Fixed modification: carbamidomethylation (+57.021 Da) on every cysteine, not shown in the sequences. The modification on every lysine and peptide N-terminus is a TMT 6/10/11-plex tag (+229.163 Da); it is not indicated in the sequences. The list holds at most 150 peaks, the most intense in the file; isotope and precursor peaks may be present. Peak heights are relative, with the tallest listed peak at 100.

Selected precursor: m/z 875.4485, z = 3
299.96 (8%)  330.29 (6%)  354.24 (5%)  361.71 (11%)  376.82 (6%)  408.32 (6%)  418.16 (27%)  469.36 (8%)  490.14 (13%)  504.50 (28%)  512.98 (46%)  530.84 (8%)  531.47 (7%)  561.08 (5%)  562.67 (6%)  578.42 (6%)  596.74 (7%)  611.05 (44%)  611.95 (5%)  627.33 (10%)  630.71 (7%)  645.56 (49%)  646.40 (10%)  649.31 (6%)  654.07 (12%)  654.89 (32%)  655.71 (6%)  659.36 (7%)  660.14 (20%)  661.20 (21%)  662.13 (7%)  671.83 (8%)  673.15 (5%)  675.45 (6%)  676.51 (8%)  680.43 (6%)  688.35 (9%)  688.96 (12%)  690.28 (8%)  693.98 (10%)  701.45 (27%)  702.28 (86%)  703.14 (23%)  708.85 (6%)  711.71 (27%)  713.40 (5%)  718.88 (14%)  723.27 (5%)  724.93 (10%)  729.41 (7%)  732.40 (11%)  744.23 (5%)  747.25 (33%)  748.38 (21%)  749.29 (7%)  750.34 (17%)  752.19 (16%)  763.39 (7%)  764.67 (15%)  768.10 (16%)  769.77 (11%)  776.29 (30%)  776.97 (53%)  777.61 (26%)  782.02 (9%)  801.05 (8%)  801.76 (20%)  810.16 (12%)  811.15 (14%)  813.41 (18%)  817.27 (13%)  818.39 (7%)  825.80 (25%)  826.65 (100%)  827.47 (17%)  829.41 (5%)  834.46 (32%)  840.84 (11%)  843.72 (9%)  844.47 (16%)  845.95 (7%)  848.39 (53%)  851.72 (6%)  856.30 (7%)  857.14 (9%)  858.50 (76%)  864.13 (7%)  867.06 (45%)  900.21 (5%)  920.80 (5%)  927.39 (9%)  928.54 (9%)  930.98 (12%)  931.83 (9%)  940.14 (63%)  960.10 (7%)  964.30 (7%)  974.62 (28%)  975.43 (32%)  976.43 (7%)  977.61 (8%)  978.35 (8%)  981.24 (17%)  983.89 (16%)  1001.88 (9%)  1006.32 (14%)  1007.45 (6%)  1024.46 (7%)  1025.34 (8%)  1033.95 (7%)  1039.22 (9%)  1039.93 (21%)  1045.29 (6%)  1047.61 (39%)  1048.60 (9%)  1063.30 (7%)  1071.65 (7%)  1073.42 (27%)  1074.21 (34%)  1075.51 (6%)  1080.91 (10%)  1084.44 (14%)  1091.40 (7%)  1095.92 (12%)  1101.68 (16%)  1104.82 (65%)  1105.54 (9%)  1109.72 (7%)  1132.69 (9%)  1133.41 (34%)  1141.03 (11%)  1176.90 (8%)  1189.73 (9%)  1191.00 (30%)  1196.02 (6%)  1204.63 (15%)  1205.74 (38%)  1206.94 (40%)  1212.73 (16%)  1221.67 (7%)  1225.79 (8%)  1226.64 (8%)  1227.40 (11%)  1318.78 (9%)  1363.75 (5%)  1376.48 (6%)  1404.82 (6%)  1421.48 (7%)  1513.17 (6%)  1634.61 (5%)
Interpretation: N[Deamidated]GNHVANSPVSIMVVQSEIGDAR
How sure: leaning
Lower-ranked matches: NGN[Deamidated]HVANSPVSIMVVQSEIGDAR, doubtful; NGNHVAN[Deamidated]SPVSIMVVQSEIGDAR, doubtful
The peaks do not settle the modification site.
From protein: Filamin-B (FLNB, O75369) | Location: 1981-2003 | Taxon: Homo sapiens
Ion assignments, assuming the first:
b(11)-H2O²⁺: 645.56
b(8)²⁺: 512.98
b(10)²⁺: 611.05
b(18)²⁺: 1047.61
y(7): 747.25
b(13)²⁺: 776.29
y(9) or b(17)-NH3²⁺: 974.62
y(4): 418.16
y(10): 1073.42
b(14)²⁺: 825.80
y(6): 660.14
y(16)²⁺: 844.47
b(5) or y(14)²⁺: 752.19
y(11): 1204.63
y(22)²⁺: 1141.03
b(20)²⁺: 1132.69
b(7)²⁺: 469.36
b(22)²⁺: 1225.79
y(15)²⁺: 801.05
y(12)²⁺: 659.36
y(7)-H2O: 729.41
b(8): 1024.46
y(13): 1404.82
b(5)²⁺: 376.82

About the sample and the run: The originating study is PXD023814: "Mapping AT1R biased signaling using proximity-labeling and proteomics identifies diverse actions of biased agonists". Source species: Homo sapiens. Recorded for this sample: material: cells (streptavidin-enriched proximity-labeled proteins); genotype: doxycycline-inducible AT1R-APEX overexpression; extract: biotin-streptavidin enrichment; method: TMT multiplexed labeling, Orbitrap. Protein cleavage by trypsin. These are CID spectra. MS2 resolution: low (0.5 m/z tolerance).